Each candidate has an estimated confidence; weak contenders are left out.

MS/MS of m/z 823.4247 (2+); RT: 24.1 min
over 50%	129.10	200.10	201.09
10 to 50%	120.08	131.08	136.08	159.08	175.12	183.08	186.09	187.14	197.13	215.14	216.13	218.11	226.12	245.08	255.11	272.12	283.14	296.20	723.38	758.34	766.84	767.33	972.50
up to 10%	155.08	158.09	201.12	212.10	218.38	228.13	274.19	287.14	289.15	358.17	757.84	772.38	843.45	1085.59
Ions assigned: 218.11 y2 +QA; 289.15 y3 +A; 215.14 b2 +LT; 843.45 b8; 972.50 b9 +E; 1085.59 b10 +I; 200.10 y2-H2O; 201.09 y2-NH3; 272.12 y3-NH3; 197.13 b2-H2O; 296.20 b3-H2O; 187.14 a2; 287.14 int SAQ
Peptide candidates:
1. LTVSKAQDEINASAQA (90%)
Modified residues: none
Molecular formula: C68H116N20O27
Precursor error: +1.8 ppm
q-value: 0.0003
Measured neutral mass: 1644.835 Da

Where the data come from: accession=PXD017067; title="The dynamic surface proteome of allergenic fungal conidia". Recorded for this sample: organism: Alternaria alternata; material: resting conidia. enzyme=trypsin. MS used: Q Exactive.